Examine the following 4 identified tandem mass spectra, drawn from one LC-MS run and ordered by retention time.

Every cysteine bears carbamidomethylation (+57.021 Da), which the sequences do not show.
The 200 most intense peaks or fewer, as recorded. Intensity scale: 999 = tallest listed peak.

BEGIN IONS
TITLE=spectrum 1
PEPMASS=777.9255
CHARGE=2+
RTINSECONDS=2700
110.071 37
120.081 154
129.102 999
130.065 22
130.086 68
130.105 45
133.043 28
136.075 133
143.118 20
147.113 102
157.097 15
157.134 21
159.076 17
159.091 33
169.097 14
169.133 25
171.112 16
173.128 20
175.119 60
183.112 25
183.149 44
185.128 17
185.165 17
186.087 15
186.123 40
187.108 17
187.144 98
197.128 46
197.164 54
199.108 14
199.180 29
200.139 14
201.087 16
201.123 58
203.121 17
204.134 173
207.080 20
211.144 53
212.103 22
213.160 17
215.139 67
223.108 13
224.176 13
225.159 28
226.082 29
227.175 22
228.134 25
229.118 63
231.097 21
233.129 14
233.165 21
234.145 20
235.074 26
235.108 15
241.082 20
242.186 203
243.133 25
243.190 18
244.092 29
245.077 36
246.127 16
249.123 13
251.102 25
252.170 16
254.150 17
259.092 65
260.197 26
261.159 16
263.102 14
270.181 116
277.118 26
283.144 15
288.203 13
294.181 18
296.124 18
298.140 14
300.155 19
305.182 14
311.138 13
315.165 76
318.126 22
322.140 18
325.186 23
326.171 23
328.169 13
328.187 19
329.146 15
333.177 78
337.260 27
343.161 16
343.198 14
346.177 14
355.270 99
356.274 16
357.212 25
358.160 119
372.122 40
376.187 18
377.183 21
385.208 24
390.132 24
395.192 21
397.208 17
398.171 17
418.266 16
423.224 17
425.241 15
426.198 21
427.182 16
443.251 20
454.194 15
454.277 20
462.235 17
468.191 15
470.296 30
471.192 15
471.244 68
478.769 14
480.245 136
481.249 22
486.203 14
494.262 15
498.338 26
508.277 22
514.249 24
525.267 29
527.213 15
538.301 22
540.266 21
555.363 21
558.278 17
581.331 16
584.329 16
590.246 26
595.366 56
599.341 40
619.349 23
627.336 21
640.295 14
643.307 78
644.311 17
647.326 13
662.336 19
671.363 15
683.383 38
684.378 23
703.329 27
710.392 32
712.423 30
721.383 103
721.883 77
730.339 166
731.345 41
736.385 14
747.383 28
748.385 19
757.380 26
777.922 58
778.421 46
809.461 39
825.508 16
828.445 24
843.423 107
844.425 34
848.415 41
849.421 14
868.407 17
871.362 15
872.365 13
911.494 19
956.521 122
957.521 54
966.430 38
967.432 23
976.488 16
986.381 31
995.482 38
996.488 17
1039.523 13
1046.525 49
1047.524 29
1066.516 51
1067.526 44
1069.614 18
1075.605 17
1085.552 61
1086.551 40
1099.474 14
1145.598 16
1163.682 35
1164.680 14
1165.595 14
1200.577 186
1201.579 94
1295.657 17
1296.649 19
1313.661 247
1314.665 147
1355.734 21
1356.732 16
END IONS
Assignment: IKIDELLSYFEGK [near certain]
Elemental formula: C73H115N15O22
Mass error: +1.5 ppm
Source protein: Glycine--tRNA ligase (glyQS, A3DF15)
Measured neutral mass: 1553.836 Da
Ions assigned: {"147.113": "y1", "204.134": "y2", "333.177": "y3", "480.245": "y4", "643.307": "y5", "730.339": "y6", "843.423": "y7", "1085.552": "y9", "1200.577": "y10", "1313.661": "y11", "721.383": "y12++", "242.186": "b2", "355.270": "b3", "470.296": "b4", "599.341": "b5", "712.423": "b6", "825.508": "b7", "1075.605": "b9", "538.301": "b9++", "129.102": "y1-H2O", "130.086": "y1-NH3", "186.123": "y2-H2O", "187.108": "y2-NH3", "315.165": "y3-H2O", "462.235": "y4-H2O", "1295.657": "y11-H2O", "224.176": "b2-H2O", "225.159": "b2-NH3", "337.260": "b3-H2O", "581.331": "b5-H2O", "777.922": "p++", "173.128": "internal-LS-CO", "183.112": "internal-LS-H2O", "199.180": "internal-LL-CO", "201.123": "internal-LS", "215.139": "internal-EL-CO", "223.108": "internal-SY-CO", "227.175": "internal-LL", "229.118": "internal-ID", "243.133": "internal-EL", "245.077": "internal-DE", "249.123": "internal-FE-CO", "251.102": "internal-SY", "277.118": "internal-FE", "283.144": "internal-YF-CO", "311.138": "internal-YF", "357.212": "internal-KID", "358.160": "internal-IDE", "398.171": "internal-SYF", "443.251": "internal-ELLS", "471.244": "internal-IDEL", "527.213": "internal-SYFE", "120.081": "imm. F", "136.075": "imm. Y", "130.105": "y1-H2O isotope", "243.190": "b2 isotope", "356.274": "b3 isotope", "481.249": "y4 isotope", "644.311": "y5 isotope", "721.883": "y12++ isotope", "731.345": "y6 isotope", "778.421": "p++ isotope", "844.425": "y7 isotope", "1086.551": "y9 isotope", "1201.579": "y10 isotope", "1314.665": "y11 isotope"}

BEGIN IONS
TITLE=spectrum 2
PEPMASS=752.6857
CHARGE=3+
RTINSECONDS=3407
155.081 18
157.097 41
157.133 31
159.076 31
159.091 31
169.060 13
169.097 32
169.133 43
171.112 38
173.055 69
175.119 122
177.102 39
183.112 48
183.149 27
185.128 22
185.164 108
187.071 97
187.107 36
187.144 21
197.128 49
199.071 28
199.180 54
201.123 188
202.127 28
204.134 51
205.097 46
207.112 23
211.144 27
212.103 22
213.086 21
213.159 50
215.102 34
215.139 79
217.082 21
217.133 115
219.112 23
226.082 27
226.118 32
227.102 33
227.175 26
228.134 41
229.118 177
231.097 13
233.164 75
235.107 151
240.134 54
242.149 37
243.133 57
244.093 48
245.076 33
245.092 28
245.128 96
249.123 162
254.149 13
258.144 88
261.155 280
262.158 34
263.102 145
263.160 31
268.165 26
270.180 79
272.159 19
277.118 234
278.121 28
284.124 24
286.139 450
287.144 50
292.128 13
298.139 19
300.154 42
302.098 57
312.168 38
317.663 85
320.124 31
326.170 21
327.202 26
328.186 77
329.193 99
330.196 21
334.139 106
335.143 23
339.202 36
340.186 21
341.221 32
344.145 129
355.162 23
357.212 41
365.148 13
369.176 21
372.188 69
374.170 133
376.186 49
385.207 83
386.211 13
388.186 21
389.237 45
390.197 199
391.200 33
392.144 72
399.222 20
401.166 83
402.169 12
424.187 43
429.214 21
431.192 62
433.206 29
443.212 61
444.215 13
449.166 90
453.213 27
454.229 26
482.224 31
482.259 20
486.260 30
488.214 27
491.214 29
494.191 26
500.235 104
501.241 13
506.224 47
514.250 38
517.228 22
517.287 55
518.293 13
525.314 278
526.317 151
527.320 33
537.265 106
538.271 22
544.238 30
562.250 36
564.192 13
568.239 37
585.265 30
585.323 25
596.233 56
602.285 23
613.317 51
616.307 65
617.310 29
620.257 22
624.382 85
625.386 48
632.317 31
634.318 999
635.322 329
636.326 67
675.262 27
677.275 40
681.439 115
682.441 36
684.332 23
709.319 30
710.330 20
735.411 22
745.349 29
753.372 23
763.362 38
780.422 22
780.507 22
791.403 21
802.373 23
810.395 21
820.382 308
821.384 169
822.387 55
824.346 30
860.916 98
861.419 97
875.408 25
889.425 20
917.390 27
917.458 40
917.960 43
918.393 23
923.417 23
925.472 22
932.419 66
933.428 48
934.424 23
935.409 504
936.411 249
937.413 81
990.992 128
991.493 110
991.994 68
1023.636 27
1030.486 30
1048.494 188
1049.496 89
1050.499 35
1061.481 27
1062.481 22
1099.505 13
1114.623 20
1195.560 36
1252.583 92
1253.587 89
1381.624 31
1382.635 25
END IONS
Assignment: GDIVDIDFEGFIDGEPFEGGK [near certain]
Elemental formula: C102H146N22O36
Mass error: +3.7 ppm
Source protein: Trigger factor (tig, A3DJ09)
Measured neutral mass: 2255.035 Da
Ions assigned: {"204.134": "y2", "261.155": "y3", "390.197": "y4", "537.265": "y5", "634.318": "y6", "317.663": "y6++", "763.362": "y7", "820.382": "y8", "935.409": "y9", "1048.494": "y10", "1195.560": "y11", "1252.583": "y12", "1381.624": "y13", "173.055": "b2", "286.139": "b3", "385.207": "b4", "500.235": "b5", "613.317": "b6", "875.408": "b8", "1061.481": "b10", "187.107": "y2-NH3", "372.188": "y4-H2O", "616.307": "y6-H2O", "745.349": "y7-H2O", "802.373": "y8-H2O", "917.390": "y9-H2O", "1030.486": "y10-H2O", "482.224": "b5-H2O", "258.144": "a3", "357.212": "a4", "585.323": "a6", "159.076": "internal-EG-CO", "169.060": "internal-EG-H2O", "177.102": "internal-GF-CO", "185.164": "internal-IV-CO", "187.071": "internal-EG", "201.123": "internal-DI-CO", "205.097": "internal-GF", "213.159": "internal-IV", "215.102": "internal-VD", "217.133": "internal-PF-CO", "226.082": "internal-EGG-H2O", "227.102": "internal-EP", "229.118": "internal-DI", "235.107": "internal-DF-CO", "244.093": "internal-EGG", "245.128": "internal-PF", "249.123": "internal-FE-CO", "263.102": "internal-DF", "277.118": "internal-FE", "284.124": "internal-GEP", "302.098": "internal-DGE", "328.186": "internal-DIV", "334.139": "internal-FEG", "344.145": "internal-DID", "374.170": "internal-EPF", "376.186": "internal-IDF", "392.144": "internal-DFE", "431.192": "internal-GEPF", "433.206": "internal-GFID", "443.212": "internal-DIVD", "449.166": "internal-DFEG", "488.214": "internal-PFEGG", "491.214": "internal-DIDF", "202.127": "internal-DI-CO isotope", "262.158": "y3 isotope", "278.121": "internal-FE isotope", "287.144": "b3 isotope", "335.143": "internal-FEG isotope", "386.211": "b4 isotope", "391.200": "y4 isotope", "444.215": "internal-DIVD isotope", "501.241": "b5 isotope", "538.271": "y5 isotope", "617.310": "y6-H2O isotope", "635.322": "y6 isotope", "636.326": "y6 2nd isotope", "821.384": "y8 isotope", "822.387": "y8 2nd isotope", "918.393": "y9-H2O isotope", "936.411": "y9 isotope", "937.413": "y9 2nd isotope", "1049.496": "y10 isotope", "1050.499": "y10 2nd isotope", "1062.481": "b10 isotope", "1253.587": "y12 isotope", "1382.635": "y13 isotope"}

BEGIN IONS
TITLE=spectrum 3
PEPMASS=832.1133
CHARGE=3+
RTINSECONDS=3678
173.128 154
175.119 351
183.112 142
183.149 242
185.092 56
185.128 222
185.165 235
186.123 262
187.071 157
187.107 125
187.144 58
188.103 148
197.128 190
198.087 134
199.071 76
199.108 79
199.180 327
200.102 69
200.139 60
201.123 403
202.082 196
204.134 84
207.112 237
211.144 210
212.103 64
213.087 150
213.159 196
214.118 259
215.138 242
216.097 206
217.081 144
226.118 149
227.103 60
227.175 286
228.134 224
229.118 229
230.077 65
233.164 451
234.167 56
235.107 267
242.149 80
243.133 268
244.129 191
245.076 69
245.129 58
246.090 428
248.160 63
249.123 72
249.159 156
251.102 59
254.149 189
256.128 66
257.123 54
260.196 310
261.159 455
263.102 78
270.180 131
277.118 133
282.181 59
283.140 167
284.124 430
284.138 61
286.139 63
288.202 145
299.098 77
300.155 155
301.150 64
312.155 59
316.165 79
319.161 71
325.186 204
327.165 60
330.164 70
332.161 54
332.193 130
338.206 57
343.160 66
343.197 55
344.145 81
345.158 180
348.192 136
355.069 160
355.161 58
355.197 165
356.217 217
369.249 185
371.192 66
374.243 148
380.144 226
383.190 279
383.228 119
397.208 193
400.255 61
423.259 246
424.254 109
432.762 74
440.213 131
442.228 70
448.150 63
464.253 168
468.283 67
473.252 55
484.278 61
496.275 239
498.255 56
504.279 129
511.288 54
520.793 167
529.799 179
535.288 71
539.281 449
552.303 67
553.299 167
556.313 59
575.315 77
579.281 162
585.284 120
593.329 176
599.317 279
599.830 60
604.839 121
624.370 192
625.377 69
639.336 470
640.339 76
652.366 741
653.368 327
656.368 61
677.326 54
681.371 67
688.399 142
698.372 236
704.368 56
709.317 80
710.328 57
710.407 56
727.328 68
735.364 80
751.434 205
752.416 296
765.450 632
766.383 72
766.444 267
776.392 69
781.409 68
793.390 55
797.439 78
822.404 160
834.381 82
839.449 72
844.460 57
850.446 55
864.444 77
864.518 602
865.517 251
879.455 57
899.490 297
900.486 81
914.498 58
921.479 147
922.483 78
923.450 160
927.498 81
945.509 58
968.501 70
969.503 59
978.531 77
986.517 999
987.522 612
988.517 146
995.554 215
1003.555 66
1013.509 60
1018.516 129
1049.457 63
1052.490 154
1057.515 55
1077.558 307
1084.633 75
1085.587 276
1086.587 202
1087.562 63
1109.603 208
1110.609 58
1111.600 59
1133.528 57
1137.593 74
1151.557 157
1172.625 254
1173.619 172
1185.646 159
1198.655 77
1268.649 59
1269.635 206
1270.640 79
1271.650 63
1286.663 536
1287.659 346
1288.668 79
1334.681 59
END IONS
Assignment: LPADVGVIVMNVNSVSFISEYIK [near certain]
Elemental formula: C114H184N26O34S
Mass error: -0.3 ppm
Source protein: Ion-translocating oxidoreductase complex subunit C (rnfC, A3DI53)
Measured neutral mass: 2493.318 Da
Ions assigned: {"260.196": "y2", "423.259": "y3", "552.303": "y4", "639.336": "y5", "752.416": "y6", "899.490": "y7", "986.517": "y8", "1085.587": "y9", "1172.625": "y10", "1286.663": "y11", "211.144": "b2", "282.181": "b3", "397.208": "b4", "496.275": "b5", "553.299": "b6", "652.366": "b7", "765.450": "b8", "864.518": "b9", "995.554": "b10", "1109.603": "b11", "968.501": "y8-H2O", "1268.649": "y11-H2O", "1269.635": "y11-NH3", "535.288": "b6-H2O", "183.149": "a2", "468.283": "a5", "624.370": "a7", "270.180": "internal-GVI", "283.140": "internal-VNS-H2O", "284.124": "internal-PAD", "286.139": "internal-ADV", "301.150": "internal-VNS", "312.155": "internal-ISE-H2O", "330.164": "internal-ISE", "343.160": "internal-ADVG", "345.158": "internal-VMN", "348.192": "internal-SFI", "369.249": "internal-VGVI", "371.192": "internal-DVGV", "380.144": "internal-SEY", "383.190": "internal-PADV", "440.213": "internal-PADVG", "539.281": "internal-PADVGV", "625.377": "a7 isotope", "640.339": "y5 isotope", "653.368": "b7 isotope", "865.517": "b9 isotope", "900.486": "y7 isotope", "969.503": "y8-H2O isotope", "987.522": "y8 isotope", "988.517": "y8 2nd isotope", "1086.587": "y9 isotope", "1110.609": "b11 isotope", "1173.619": "y10 isotope", "1270.640": "y11-NH3 isotope", "1271.650": "y11-NH3 2nd isotope", "1287.659": "y11 isotope", "1288.668": "y11 2nd isotope"}

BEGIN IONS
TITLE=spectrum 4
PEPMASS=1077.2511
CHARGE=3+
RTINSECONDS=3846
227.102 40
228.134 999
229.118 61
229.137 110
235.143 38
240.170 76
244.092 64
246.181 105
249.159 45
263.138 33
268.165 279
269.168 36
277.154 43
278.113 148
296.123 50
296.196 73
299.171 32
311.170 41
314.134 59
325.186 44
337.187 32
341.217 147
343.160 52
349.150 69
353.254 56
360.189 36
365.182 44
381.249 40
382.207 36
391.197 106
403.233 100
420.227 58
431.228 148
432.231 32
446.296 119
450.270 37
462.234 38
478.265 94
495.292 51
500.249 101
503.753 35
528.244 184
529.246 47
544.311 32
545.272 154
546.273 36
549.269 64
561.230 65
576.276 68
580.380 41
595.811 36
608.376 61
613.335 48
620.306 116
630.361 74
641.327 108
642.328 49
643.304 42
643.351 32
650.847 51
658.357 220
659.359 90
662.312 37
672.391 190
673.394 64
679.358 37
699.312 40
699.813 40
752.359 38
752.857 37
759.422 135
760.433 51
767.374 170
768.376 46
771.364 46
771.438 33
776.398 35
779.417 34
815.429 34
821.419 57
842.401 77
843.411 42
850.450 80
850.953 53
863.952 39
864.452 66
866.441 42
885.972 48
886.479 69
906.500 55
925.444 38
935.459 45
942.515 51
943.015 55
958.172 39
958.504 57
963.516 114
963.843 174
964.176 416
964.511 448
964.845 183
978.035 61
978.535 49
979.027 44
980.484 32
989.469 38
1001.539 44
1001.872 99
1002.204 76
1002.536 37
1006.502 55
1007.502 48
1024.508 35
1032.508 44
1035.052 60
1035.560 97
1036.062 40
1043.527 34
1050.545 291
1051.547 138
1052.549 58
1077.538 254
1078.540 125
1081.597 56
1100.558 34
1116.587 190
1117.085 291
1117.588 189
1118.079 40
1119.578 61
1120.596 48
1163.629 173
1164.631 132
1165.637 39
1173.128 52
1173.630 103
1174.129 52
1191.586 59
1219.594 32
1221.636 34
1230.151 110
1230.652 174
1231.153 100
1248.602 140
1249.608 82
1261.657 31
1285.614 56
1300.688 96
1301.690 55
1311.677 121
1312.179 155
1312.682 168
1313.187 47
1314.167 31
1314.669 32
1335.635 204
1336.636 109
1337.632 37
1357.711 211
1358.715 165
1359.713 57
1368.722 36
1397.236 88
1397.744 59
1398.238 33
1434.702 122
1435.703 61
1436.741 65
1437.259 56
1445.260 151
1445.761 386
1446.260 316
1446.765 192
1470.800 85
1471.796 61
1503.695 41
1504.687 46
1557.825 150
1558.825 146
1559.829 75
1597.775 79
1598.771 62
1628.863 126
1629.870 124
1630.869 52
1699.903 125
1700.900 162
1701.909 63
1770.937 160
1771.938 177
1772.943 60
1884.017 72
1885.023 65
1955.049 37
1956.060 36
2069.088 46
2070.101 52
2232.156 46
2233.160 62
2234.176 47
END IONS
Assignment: INLPGLYNIYNALAAASLGHLSGFSPESLVK [near certain]
Elemental formula: C149H233N37O43
Mass error: +4.1 ppm
Source protein: Lipid II isoglutaminyl synthase (glutamine-hydrolyzing) subunit MurT (murT, A3DCJ9)
Measured neutral mass: 3228.731 Da
Ions assigned: {"246.181": "y2", "446.296": "y4", "672.391": "y6", "759.422": "y7", "906.500": "y8", "963.516": "y9", "1050.545": "y10", "1163.629": "y11", "1300.688": "y12", "650.847": "y12++", "1357.711": "y13", "679.358": "y13++", "1470.800": "y14", "1557.825": "y15", "779.417": "y15++", "1628.863": "y16", "1699.903": "y17", "850.450": "y17++", "1770.937": "y18", "885.972": "y18++", "1884.017": "y19", "942.515": "y19++", "1955.049": "y20", "978.035": "y20++", "2069.088": "y21", "1035.052": "y21++", "2232.156": "y22", "1116.587": "y22++", "1173.128": "y23++", "1230.151": "y24++", "1311.677": "y25++", "1445.260": "y28++", "963.843": "y28+++", "1001.539": "y29+++", "228.134": "b2", "341.217": "b3", "495.292": "b5", "608.376": "b6", "771.438": "b7", "1221.636": "y24-NH3++", "1436.741": "y28-NH3++", "478.265": "b5-NH3", "1081.597": "b21-H2O++", "580.380": "a6", "227.102": "internal-PE", "249.159": "internal-LY-CO", "268.165": "internal-LPG", "277.154": "internal-LY", "278.113": "internal-YN", "296.123": "internal-SPE-H2O", "299.171": "internal-NAL", "314.134": "internal-SPE", "325.186": "internal-NLP", "349.150": "internal-YNA", "381.249": "internal-LPGL", "382.207": "internal-NLPG", "391.197": "internal-LYN", "431.228": "internal-PGLY", "462.234": "internal-IYNA", "545.272": "internal-PGLYN", "658.357": "internal-PGLYNI", "229.137": "b2 isotope", "269.168": "internal-LPG isotope", "432.231": "internal-PGLY isotope", "546.273": "internal-PGLYN isotope", "659.359": "internal-PGLYNI isotope", "673.394": "y6 isotope", "760.433": "y7 isotope", "850.953": "y17++ isotope", "886.479": "y18++ isotope", "943.015": "y19++ isotope", "964.176": "y28+++ isotope", "964.511": "y28+++ 2nd isotope", "964.845": "y28+++ 3rd isotope", "978.535": "y20++ isotope", "1001.872": "y29+++ isotope", "1002.204": "y29+++ 2nd isotope", "1002.536": "y29+++ 3rd isotope", "1035.560": "y21++ isotope", "1036.062": "y21++ 2nd isotope", "1051.547": "y10 isotope", "1052.549": "y10 2nd isotope", "1117.085": "y22++ isotope", "1117.588": "y22++ 2nd isotope", "1164.631": "y11 isotope", "1165.637": "y11 2nd isotope", "1173.630": "y23++ isotope", "1174.129": "y23++ 2nd isotope", "1230.652": "y24++ isotope", "1231.153": "y24++ 2nd isotope", "1301.690": "y12 isotope", "1312.179": "y25++ isotope", "1312.682": "y25++ 2nd isotope", "1313.187": "y25++ 3rd isotope", "1358.715": "y13 isotope", "1359.713": "y13 2nd isotope", "1445.761": "y28++ isotope", "1446.260": "y28++ 2nd isotope", "1446.765": "y28++ 3rd isotope", "1471.796": "y14 isotope", "1558.825": "y15 isotope", "1559.829": "y15 2nd isotope", "1629.870": "y16 isotope", "1630.869": "y16 2nd isotope", "1700.900": "y17 isotope", "1701.909": "y17 2nd isotope", "1771.938": "y18 isotope", "1772.943": "y18 2nd isotope", "1885.023": "y19 isotope", "1956.060": "y20 isotope", "2070.101": "y21 isotope", "2233.160": "y22 isotope", "2234.176": "y22 2nd isotope"}

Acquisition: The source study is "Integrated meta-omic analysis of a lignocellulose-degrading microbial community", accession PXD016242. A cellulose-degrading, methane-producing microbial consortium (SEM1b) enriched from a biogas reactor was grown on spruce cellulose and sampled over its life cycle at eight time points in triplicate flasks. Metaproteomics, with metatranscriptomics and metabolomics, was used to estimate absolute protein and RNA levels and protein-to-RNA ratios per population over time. Conditions of this sample: organism: SEM1b microbial consortium (Ruminiclostridium thermocellum, Coprothermobacter proteolyticus, Methanothermobacter thermautotrophicus and others); material: cells from culture; medium: spruce cellulose medium; time: 18 h. Proteins were cut into peptides with trypsin. Instrument: Q Exactive, HCD.